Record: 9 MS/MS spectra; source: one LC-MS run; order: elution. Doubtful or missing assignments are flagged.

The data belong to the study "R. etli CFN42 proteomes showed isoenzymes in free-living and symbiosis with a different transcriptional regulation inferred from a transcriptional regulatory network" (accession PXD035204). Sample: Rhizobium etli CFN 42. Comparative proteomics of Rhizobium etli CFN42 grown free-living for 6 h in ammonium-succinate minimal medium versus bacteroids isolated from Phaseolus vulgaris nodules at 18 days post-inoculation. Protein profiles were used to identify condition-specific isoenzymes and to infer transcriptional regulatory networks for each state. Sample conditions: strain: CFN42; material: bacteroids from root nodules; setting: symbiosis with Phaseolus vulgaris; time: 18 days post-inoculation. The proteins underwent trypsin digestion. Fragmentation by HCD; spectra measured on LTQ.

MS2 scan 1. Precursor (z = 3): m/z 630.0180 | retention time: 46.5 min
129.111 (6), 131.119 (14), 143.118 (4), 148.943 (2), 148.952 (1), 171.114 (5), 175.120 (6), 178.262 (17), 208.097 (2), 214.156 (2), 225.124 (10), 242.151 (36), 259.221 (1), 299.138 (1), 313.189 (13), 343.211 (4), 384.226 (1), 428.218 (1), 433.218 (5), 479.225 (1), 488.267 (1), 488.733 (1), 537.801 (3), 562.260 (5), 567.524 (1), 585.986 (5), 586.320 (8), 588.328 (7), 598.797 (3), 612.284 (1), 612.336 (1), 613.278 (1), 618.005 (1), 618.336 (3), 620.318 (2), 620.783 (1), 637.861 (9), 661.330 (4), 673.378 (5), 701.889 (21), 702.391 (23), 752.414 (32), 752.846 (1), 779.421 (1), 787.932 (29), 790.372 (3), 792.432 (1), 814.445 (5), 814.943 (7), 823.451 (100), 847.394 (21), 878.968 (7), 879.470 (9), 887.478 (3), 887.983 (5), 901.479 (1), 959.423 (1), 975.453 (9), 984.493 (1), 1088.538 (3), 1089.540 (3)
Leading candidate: LQAATGAVTVGQGPHRPAR via the M+1 peak [99%]
Assigned peaks: 823.451 y17++, 242.151 b2, 752.414 y15++, 787.932 y16++, 702.391 y14++ 13C, 701.889 y14++, 313.189 b3, 225.124 b2-NH3, 879.470 y18-NH3++ 13C, 637.861 y12++, 814.943 y17-NH3++, 878.968 y18-NH3++, 588.328 y11++, 175.120 y1, 171.114 AV internal, 814.445 y17-H2O++, 887.983 y18++ 13C, 673.378 y13++, 143.118 AV-CO internal, 343.211 y3, 537.801 y10++, 887.478 y18++, 214.156 a2, 384.226 b4, 779.421 y16-NH3++, 901.479 y8-NH3, 488.267 y9++

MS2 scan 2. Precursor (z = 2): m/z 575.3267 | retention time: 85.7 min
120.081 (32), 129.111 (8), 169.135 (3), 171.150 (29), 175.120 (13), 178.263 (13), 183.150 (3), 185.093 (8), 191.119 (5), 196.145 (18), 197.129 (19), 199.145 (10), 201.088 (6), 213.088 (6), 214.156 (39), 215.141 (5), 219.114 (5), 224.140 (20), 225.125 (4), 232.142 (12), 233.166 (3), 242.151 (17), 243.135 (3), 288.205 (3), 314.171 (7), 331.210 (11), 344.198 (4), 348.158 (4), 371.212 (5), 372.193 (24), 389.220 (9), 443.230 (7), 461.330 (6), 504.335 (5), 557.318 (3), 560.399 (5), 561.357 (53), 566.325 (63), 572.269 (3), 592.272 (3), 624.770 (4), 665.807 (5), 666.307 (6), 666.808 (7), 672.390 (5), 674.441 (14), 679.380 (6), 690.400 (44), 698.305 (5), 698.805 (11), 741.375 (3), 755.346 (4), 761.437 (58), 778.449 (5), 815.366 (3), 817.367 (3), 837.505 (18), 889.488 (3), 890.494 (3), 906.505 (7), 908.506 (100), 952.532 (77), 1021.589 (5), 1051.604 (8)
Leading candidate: IEQVIYVER via the M+1 peak [20%]; else LEQRYGARR via the M+1 peak [5%]; else other [75%]
Assigned peaks, assuming the first: 566.325 b5-NH3, 175.120 y1, 906.505 y7, 679.380 y5, 778.449 y6, 215.141 a2, 225.125 b2-H2O, 243.135 b2, 890.494 y7-NH3 13C, 889.488 y7-NH3

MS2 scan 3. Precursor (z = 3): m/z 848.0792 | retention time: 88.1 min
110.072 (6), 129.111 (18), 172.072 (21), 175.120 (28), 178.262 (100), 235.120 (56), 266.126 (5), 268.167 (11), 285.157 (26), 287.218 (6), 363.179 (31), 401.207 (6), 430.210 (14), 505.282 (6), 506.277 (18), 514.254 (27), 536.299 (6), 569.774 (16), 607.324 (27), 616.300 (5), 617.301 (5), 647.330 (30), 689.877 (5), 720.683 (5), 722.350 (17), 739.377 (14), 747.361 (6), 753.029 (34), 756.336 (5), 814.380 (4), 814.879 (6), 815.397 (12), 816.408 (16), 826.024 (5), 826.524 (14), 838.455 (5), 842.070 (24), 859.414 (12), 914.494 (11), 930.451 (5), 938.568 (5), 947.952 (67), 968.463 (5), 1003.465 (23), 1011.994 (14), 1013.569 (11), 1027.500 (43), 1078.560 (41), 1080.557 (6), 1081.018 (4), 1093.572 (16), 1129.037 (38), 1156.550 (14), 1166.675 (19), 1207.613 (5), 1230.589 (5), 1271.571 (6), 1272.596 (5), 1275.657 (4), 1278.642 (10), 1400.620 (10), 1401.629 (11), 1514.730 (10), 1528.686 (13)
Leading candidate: NGLPHQPVAVQEDEPAHDTPFSR via the M+1 peak [99%]
Assigned peaks: 947.952 y17++, 235.120 PH internal, 1027.500 y9, 1129.037 y20++, 753.029 y20+++, 363.179 PHQ internal, 647.330 b6, 175.120 y1, 607.324 y5, 514.254 y9++, 285.157 b3, 842.070 p-NH3+++, 1003.465 y18-NH3++, 172.072 b2, 506.277 y4, 722.350 y6, 569.774 y10-H2O++, 430.210 y7++, 1011.994 y18++, 1156.550 y10, 1528.686 y13, 859.414 y7, 1013.569 b10, 914.494 b9, 268.167 GLP internal, 1401.629 y12 13C, 1514.730 b14, 1400.620 y12, 1271.571 y11, 814.879 y14++ 13C, 110.072 immonium H, 930.451 y8, 266.126 HQ internal, 756.336 y13-NH3++, 814.380 y14++

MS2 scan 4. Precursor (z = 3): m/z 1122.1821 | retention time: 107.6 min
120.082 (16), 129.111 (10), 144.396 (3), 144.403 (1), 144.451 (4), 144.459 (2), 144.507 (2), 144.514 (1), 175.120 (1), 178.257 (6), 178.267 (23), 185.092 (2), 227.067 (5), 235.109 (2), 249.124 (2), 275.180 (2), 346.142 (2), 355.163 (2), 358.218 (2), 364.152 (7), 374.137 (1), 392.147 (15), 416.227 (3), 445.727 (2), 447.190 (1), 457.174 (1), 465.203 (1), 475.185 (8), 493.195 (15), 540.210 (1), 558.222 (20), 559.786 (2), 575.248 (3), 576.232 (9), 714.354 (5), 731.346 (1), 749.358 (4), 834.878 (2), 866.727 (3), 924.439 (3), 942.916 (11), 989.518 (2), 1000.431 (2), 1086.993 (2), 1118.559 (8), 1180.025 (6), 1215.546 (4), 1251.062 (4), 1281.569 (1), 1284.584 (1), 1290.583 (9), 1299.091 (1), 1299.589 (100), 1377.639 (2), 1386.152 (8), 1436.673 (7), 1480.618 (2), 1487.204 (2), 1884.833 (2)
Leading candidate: MSDFTTKPAADAKDSESSSSSDEVGSSSRPSGR via the M+1 peak [90%]
Assigned peaks: 120.082 immonium F, 942.916 y19++, 1118.559 y11, 416.227 y4, 1000.431 y20++, 445.727 y9++, 834.878 y17++, 559.786 y11++, 989.518 y10, 1884.833 y19, 731.346 b14-H2O++, 175.120 y1

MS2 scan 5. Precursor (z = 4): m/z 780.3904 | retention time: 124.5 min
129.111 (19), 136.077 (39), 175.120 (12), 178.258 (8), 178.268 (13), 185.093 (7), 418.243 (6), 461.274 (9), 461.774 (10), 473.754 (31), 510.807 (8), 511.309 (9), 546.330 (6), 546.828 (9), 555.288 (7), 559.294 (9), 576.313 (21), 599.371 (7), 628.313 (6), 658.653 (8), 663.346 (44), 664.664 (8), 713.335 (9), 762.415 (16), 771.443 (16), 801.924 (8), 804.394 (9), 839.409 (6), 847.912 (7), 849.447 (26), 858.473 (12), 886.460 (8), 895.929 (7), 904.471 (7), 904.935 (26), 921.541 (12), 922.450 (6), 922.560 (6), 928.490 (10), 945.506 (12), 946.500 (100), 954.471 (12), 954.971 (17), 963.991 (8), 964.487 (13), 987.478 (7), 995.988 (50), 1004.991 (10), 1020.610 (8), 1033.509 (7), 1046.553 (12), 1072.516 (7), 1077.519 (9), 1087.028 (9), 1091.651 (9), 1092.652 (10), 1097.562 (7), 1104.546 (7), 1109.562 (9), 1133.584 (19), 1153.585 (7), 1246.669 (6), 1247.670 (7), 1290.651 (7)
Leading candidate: TLFHEFGHALHGM(ox)LSNVTYPSVSGTGVSR via the M+1 peak [99%]
Assigned peaks: 946.500 y10, 995.988 b18-H2O++, 663.346 y7, 136.077 immonium Y, 473.754 y10++, 904.935 b16++, 849.447 y9, 576.313 y6, 954.971 b17++ 13C, 762.415 y8, 175.120 y1, 954.471 b17++, 1004.991 b18++, 928.490 y10-H2O, 804.394 b14++, 1109.562 y11, 1077.519 b19-H2O++, 185.093 PS internal, 847.912 b15++, 1290.651 b11, 555.288 y11++, 895.929 b16-H2O++, 1153.585 b10, 628.313 b5, 418.243 y4

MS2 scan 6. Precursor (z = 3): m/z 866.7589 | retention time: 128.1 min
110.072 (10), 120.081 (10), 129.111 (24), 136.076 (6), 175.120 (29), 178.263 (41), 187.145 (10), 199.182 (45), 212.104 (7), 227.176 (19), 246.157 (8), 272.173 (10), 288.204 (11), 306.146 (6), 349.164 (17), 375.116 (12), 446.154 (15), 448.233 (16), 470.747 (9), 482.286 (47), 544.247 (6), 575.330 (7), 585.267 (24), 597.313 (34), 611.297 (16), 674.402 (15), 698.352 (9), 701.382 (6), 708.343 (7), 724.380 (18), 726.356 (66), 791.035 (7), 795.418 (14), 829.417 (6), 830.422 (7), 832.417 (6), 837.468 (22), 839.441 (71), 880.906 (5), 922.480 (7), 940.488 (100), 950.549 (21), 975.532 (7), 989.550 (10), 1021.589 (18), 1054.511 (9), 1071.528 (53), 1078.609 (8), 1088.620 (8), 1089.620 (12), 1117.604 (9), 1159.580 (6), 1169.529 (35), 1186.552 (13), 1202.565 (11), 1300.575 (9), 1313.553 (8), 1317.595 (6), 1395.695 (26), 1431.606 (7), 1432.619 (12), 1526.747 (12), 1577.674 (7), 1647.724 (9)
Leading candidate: ILPNHVYIAGSDDMMTLEDGHIR via the M+1 peak [99%]
Assigned peaks: 940.488 y8, 839.441 y7, 726.356 y6, 1071.528 y9, 482.286 y4, 199.182 a2, 597.313 y5, 175.120 y1, 1395.695 b13, 837.468 b7, 950.549 b8, 227.176 b2, 724.380 PNHVYI internal, 1021.589 b9, 349.164 PNH internal, 448.233 PNHV internal, 611.297 PNHVY internal, 674.402 b6, 1432.619 y12, 375.116 GSDD internal, 1526.747 b14, 1202.565 y10, 288.204 y2, 110.072 immonium H, 698.352 b13++, 1054.511 y9-NH3, 1300.575 y11-NH3, 1647.724 y15, 470.747 y8++, 1078.609 b10, 922.480 y8-H2O, 575.330 b5, 708.343 y6-H2O, 212.104 PN internal, 791.035 y21+++, 1317.595 y11, 136.076 immonium Y, 880.906 y16++

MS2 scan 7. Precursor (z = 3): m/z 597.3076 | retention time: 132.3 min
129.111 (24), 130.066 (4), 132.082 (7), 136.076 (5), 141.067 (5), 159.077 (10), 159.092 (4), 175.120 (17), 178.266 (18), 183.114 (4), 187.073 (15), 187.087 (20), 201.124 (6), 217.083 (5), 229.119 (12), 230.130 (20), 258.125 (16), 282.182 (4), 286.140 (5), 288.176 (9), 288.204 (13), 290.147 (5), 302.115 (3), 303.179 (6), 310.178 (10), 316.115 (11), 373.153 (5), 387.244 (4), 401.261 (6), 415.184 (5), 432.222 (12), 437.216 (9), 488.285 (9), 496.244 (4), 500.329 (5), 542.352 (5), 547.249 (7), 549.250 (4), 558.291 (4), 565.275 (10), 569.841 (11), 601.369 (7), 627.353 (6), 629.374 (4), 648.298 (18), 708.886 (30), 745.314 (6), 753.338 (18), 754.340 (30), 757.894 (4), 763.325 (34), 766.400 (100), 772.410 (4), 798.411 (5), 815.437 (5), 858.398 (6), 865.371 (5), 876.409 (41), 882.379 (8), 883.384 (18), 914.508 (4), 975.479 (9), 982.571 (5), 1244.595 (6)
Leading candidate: AWDYDRPGNIIAEIR via the M+1 peak [99%]
Assigned peaks: 766.400 y13++, 708.886 y12++, 230.130 a2, 175.120 y1, 258.125 b2, 288.204 y2, 569.841 y10++, 488.285 y4, 601.369 y5, 627.353 y11++, 982.571 y9, 373.153 b3, 136.076 immonium Y, 757.894 y13-NH3++, 159.092 immonium W

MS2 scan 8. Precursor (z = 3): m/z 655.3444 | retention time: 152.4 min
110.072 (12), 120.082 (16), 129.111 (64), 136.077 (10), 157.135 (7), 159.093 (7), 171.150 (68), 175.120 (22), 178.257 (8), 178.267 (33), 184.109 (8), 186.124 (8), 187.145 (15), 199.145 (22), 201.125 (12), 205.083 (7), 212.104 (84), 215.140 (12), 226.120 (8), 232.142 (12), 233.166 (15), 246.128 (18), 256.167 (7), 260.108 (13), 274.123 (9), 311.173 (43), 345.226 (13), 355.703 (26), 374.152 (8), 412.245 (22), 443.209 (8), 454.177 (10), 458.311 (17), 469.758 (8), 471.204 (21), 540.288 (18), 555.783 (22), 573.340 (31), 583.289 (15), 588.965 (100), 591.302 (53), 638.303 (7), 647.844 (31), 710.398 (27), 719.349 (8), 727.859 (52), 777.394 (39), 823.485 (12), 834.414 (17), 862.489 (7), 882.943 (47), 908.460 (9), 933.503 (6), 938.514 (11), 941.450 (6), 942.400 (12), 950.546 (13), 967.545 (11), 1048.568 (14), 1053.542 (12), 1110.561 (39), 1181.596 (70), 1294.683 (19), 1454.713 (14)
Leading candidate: VVPNVC(cam)IAGDDLHDLLGR via the M+1 peak [99%]
Assigned peaks: 588.965 y16+++, 212.104 PN internal, 1181.596 y11, 171.150 a2, 591.302 y11++, 727.859 y13++, 882.943 y16++, 311.173 VPN internal, 1110.561 y10, 777.394 y14++, 647.844 y12++, 573.340 y5, 710.398 y6, 355.703 y6++, 555.783 y10++, 175.120 y1, 412.245 y7++, 199.145 b2, 471.204 PNVC(cam) internal, 1294.683 y12, 246.128 C(cam)I-CO internal, 458.311 y4, 834.414 y15++, 1454.713 y13, 345.226 y3, 260.108 VC(cam) internal, 232.142 y2, 110.072 immonium H, 1053.542 y9, 823.485 y7, 938.514 y8, 274.123 C(cam)I internal, 184.109 PN-CO internal, 469.758 y8++, 719.349 y13-NH3++, 374.152 NVC(cam) internal

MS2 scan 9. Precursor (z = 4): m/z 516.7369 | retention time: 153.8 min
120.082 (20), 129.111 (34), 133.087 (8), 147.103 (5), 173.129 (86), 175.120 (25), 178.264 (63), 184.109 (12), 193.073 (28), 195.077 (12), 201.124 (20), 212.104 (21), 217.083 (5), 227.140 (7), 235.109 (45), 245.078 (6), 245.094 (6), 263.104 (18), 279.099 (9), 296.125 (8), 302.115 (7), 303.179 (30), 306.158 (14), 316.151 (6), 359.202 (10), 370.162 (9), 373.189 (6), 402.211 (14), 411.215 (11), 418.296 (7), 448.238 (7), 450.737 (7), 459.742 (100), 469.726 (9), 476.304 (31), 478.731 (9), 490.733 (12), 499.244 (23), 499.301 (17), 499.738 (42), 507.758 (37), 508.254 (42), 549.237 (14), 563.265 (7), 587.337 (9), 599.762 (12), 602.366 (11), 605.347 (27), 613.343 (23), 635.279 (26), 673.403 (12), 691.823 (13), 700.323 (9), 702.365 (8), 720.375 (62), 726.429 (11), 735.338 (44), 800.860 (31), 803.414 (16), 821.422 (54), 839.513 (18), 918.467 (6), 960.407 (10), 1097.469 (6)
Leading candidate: SLDFMSIATHEMHDLC(cam)R via the M+1 peak [99%]
Assigned peaks: 173.129 a2, 735.338 y12++, 800.860 y13++, 635.279 y10++, 175.120 y1, 120.082 immonium F, 201.124 b2, 549.237 y8++, 691.823 y11++, 599.762 y9++, 960.407 y7, 700.323 y5, 448.238 y3, 563.265 y4, 1097.469 y8, 316.151 b3